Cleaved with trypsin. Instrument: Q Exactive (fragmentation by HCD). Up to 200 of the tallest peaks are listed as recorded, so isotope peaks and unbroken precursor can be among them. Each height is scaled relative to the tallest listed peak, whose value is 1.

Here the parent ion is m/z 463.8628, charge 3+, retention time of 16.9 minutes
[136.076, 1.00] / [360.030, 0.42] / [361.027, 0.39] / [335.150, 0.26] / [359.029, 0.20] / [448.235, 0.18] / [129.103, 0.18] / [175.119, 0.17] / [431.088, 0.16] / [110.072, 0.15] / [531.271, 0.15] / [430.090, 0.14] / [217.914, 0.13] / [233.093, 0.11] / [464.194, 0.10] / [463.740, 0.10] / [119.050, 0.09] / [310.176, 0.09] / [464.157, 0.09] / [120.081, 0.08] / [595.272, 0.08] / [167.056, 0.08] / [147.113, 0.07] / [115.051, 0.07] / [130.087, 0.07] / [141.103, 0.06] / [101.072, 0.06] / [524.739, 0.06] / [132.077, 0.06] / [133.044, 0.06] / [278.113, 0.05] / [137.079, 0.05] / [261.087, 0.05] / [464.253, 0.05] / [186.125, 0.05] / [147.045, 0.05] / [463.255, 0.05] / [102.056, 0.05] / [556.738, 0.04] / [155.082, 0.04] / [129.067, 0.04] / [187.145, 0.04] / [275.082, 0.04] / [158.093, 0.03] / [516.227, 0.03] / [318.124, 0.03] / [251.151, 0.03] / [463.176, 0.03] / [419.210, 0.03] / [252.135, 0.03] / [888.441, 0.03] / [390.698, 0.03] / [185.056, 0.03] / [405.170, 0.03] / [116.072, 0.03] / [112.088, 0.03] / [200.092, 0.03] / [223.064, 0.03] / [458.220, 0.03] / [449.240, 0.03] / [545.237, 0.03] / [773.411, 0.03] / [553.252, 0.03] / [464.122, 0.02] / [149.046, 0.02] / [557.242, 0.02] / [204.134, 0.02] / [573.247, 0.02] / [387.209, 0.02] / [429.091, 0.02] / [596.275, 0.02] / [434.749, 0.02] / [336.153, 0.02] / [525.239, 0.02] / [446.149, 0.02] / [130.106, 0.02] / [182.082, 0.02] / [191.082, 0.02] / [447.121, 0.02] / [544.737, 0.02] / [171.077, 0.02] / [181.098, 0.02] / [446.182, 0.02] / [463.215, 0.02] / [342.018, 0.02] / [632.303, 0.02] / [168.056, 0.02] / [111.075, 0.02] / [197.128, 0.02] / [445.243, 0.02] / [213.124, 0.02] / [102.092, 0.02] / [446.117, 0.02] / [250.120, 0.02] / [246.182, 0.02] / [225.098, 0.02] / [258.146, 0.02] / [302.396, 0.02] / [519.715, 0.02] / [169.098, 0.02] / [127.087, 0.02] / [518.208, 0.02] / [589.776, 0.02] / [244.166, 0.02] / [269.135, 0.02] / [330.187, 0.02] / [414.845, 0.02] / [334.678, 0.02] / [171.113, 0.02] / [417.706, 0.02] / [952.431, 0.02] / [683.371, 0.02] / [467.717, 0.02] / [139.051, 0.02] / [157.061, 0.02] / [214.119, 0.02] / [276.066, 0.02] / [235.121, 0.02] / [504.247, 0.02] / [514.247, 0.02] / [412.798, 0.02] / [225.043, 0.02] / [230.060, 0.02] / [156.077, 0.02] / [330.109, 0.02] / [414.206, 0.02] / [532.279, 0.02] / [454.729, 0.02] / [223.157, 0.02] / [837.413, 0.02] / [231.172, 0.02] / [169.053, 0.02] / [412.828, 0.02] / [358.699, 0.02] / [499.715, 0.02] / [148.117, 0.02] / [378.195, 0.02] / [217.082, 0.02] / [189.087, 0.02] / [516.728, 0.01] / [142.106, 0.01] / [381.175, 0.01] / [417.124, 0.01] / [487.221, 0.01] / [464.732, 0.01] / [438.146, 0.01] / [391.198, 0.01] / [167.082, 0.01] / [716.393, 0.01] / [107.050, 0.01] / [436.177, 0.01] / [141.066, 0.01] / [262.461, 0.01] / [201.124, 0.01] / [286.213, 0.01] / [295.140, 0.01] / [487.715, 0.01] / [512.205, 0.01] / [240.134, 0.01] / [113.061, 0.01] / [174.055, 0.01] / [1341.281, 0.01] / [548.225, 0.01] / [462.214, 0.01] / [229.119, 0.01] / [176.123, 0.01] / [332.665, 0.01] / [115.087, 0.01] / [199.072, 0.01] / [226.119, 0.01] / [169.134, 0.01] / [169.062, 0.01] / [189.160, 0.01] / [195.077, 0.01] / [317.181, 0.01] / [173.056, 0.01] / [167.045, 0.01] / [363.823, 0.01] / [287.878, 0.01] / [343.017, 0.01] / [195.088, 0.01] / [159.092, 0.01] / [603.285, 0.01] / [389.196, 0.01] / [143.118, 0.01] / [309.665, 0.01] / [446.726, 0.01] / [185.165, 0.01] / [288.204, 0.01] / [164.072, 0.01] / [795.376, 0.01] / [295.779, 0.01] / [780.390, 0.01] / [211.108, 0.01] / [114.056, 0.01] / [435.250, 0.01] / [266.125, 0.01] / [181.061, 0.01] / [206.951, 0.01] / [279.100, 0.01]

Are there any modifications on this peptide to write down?
Yes. Modification entry: carbamidomethylation on C3, a diglycine remnant of ubiquitin on K5, oxidation on M6 and carbamidomethylation on C8.

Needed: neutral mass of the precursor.
Evaluating 3 × (m/z − 1.00728) gives 1388.567 Da.

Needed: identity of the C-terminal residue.
Arginine, written R.

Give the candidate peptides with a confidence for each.
YNC[+57.0215]DK[+114.0429]M[+15.9949]IC[+57.0215]R
Chance of being right: 0.99

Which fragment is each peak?
136.076 → imm Y
335.150 → y2
448.235 → y3
175.119 → y1
531.271 → y4-CH4SO
595.272 → y4
524.739 → y7-CH4SO^2+
133.044 → imm C(cam)
278.113 → b2
137.079 → imm Y isotope
261.087 → b2-NH3
556.738 → y7^2+
158.093 → y1-NH3
318.124 → y2-NH3
419.210 → y5^2+
888.441 → y6-CH4SO
112.088 → imm R-NH3
449.240 → y3 isotope
773.411 → y5-CH4SO
557.242 → y7^2+ isotope
387.209 → y5-CH4SO^2+
596.275 → y4 isotope
336.153 → y2 isotope
525.239 → y7-CH4SO^2+ isotope
250.120 → a2
518.208 → internal-C[+57.0215]DK[+114.0429]
952.431 → y6
467.717 → y6-H2O^2+
532.279 → y4-CH4SO isotope
837.413 → y5
438.146 → b3
548.225 → y7-NH3^2+
176.123 → y1 isotope